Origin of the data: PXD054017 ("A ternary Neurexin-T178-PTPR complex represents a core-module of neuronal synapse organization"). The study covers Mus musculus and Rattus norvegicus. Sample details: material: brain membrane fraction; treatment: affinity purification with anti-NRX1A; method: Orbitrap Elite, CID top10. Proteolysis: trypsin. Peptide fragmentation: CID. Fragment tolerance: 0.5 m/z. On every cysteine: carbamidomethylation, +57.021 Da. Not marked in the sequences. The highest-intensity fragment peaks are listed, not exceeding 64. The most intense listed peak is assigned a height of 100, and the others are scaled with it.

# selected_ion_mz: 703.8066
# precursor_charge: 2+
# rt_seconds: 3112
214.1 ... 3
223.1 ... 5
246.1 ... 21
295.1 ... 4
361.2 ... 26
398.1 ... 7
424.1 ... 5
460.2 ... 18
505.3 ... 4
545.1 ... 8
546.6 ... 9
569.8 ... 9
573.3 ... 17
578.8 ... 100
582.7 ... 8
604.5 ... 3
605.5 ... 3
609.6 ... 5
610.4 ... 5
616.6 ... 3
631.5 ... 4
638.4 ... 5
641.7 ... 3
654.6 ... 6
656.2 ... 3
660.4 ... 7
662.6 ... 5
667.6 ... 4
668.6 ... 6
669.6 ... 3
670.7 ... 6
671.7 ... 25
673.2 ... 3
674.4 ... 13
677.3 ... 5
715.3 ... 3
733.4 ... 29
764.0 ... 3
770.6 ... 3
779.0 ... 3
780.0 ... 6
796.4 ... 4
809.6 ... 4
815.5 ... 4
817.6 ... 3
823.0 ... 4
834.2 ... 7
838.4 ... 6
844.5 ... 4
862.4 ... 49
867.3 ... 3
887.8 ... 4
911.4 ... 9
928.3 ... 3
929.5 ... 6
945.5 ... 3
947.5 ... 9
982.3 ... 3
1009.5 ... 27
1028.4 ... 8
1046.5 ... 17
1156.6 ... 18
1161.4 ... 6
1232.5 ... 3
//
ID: SYFM[Oxidation]ECLVDAR (prob. 99%)
Chemical formula: C60H91N15O20S2; Precursor mass error: -1.4 ppm; Matched intensity: 68%; Cleavages seen: 10 of 10; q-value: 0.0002; Stretches of unproven order: none
Matched peaks:
223.1 a2
246.1 y2
361.2 y3
398.1 b3
460.2 y4
505.3 y8++
545.1 b4
569.8 y9-H2O++
573.3 y5
578.8 y9++
656.2 b5-H2O
660.4 y10++
674.4 b5
715.3 y6-H2O
733.4 y6
834.2 b6
862.4 y7
947.5 b7
1009.5 y8
1028.4 b8-H2O
1046.5 b8
1156.6 y9
1161.4 b9
1232.5 b10